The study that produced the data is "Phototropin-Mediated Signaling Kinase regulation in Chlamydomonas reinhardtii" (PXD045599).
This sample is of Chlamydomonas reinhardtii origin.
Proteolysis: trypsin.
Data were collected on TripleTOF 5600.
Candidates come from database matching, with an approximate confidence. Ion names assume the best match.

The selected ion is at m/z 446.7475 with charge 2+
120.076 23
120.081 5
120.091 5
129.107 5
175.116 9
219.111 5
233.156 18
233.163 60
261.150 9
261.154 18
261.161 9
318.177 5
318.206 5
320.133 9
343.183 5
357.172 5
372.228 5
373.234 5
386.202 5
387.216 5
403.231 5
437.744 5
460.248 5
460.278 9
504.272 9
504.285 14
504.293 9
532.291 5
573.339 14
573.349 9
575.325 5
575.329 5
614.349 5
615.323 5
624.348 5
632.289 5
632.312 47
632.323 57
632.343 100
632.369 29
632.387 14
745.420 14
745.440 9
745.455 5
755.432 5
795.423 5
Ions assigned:
- y1+ +R, 175.116
- y3+ +LD, 403.231
- y4+ +T, 504.272
- y5+ +A, 575.325
- y6+ +G, 632.343
- y7+ +L, 745.420
- b2+ +FL, 261.161
- b3+ +G, 318.177
- y3-NH3+, 386.202
- a2+, 233.163
- p-H2O++, 437.744
- imm. F, 120.081
Rank 1: FLGATLDR (almost certain)
Molecular formula: C40H65N11O12 | Monoisotopic mass: 891.4814 Da | Precursor mass error: -1.1 ppm | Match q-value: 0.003 | Protein: glutamate synthase (NADH) (CHLRE_13g592200v5, A0A2K3D151) | Residues: 406-413 | Organism: Chlamydomonas reinhardtii | Neutral mass: 891.480 Da